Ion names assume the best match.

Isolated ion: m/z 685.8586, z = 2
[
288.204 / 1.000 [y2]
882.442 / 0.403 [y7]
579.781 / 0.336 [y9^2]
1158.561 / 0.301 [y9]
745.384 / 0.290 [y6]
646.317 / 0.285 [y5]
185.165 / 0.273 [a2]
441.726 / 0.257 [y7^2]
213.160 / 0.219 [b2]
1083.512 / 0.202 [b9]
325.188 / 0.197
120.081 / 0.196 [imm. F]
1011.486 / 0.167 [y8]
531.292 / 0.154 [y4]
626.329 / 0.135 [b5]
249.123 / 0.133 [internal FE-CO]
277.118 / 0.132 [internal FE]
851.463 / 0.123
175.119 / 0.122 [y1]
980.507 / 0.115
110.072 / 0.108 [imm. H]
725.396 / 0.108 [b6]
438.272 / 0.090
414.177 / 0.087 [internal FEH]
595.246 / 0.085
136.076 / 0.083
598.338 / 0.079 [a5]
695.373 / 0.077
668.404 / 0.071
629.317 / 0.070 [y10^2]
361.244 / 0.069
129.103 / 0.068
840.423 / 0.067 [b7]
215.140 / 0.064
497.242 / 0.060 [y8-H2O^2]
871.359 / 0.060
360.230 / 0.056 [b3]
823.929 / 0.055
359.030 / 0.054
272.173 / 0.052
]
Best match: LVFEHVDQDLR
How sure: almost certain, 99%
Modifications: none
Mass error: +2.6 ppm
Species: Homo sapiens
Order not shown by the fragments: Q8-D9

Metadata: Sample source (organism): Homo sapiens. Fragmented using HCD.